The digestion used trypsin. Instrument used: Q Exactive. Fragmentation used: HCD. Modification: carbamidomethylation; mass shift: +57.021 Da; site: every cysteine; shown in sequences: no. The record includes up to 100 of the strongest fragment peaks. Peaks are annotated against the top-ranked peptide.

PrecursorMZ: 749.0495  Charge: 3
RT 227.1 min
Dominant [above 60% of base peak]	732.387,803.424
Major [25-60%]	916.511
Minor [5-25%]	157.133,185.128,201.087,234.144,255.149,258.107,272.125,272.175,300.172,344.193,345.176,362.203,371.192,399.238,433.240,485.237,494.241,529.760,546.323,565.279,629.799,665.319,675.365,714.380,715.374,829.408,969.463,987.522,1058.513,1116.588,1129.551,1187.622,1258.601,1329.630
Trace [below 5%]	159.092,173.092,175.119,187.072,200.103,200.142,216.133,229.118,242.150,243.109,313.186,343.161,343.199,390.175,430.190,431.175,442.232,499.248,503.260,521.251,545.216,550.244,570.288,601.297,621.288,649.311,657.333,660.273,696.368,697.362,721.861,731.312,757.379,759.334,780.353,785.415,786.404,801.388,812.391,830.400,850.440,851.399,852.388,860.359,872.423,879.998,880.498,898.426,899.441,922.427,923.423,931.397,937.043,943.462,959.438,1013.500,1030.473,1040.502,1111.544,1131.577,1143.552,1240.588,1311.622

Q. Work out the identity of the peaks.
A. 234.144 y2+ +SK | 362.203 y3+ +Q | 433.240 y4+ +A | 546.323 y5+ +L | 675.365 y6+ +E | 732.387 y7+ +G | 803.424 y8+ +A | 916.511 y9+ +I | 1116.588 y11+ +EA | 1187.622 y12+ +A | 300.172 b2+ +WL | 399.238 b3+ +V | 601.297 b5+ +SD | 714.380 b6+ +L | 829.408 b7+ +D | 1058.513 b10+ +SAA | 1129.551 b11+ +A | 1258.601 b12+ +E | 1329.630 b13+ +A | 216.133 y2-H2O+ | 344.193 y3-H2O+ | 345.176 y3-NH3+ | 173.092 y3-NH3++ | 785.415 y8-H2O+ | 786.404 y8-NH3+ | 757.379 y16-H2O++ | 696.368 b6-H2O+ | 898.426 b8-H2O+ | 969.463 b9-H2O+ | 1040.502 b10-H2O+ | 1111.544 b11-H2O+ | 1240.588 b12-H2O+ | 1311.622 b13-H2O+ | 272.175 a2+ | 157.133 internal-AI-CO | 185.128 internal-AI | 187.072 internal-GE | 200.103 internal-AQ | 201.087 internal-AE | 229.118 internal-DL | 242.150 internal-IAG | 258.107 internal-AGE | 272.125 internal-AAE | 313.186 internal-LAQ | 343.161 internal-AAAE | 371.192 internal-IAGE | 431.175 internal-SDLD | 442.232 internal-ELAQ | 159.092 imm(W)

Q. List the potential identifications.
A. WLVSDLDSAAAEAIAGELAQSK (prob. 98%)

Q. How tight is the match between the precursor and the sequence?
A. Theoretical m/z 749.0497; mass error -0.3 ppm.

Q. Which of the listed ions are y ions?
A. y2, y3, y4, y5, y6, y7, y8, y9, y11 and y12.

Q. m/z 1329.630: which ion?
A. The ion b13+ gives the peak at m/z 1329.630; it corresponds to the first 13 residues (WLVSDLDSAAAEA), charge 1+.